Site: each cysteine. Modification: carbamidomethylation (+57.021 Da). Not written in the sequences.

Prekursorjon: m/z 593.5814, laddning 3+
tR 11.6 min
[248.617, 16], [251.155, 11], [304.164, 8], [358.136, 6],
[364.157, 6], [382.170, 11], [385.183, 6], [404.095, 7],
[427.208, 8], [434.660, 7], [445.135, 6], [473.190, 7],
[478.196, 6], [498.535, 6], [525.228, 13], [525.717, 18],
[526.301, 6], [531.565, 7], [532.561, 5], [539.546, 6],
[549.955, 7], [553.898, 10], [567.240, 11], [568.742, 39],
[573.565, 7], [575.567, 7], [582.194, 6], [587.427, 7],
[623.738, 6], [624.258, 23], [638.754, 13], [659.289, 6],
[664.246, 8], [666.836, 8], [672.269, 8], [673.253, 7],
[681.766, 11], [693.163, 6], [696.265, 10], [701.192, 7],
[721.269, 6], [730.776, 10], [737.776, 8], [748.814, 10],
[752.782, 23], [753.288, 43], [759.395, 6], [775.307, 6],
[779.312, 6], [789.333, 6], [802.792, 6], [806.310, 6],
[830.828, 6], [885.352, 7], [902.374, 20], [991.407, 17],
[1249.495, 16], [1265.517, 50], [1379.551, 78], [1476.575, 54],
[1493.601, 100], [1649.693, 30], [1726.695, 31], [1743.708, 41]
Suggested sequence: EGVNNESFNEW[Dioxidation]HER, 0.85
Modified residues: dioxidation on W11 | Molecular formula: C74H103N23O29 | Theoretical neutral mass: 1777.7292 Da | Protein match: Glycoside hydrolase family 2 sugar binding (Amuc_0290, B2UMS6) | Protein positions: 537-550 | Organism: Akkermansia muciniphila | Measured neutral mass: 1777.722 Da | Residues whose order the peaks leave open: W11-H12, E13-R14
Assigned peaks:
y2 304.164
y4 659.289
y6 902.374
y7(2+) 525.228
y8(2+) 568.742
y9 1265.517
y10 1379.551
y11 1493.601
y12(3+) 531.565
y13 1649.693
b9 991.407
y6-NH3 885.352
y9-H2O(2+) 624.258
y10-NH3(2+) 681.766
y11-NH3 1476.575
b4-H2O 382.170
int. NNE 358.136
int. GVNN 385.183
int. NESF 478.196

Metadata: The sample was taken from Akkermansia muciniphila ATCC BAA-835. Sample conditions: strain: ATCC BAA-835; treatment: monoculture; medium: BHI base medium; material: cell pellet; time: 24 h. Protease for the digest: trypsin. Which instrument? timsTOF Pro.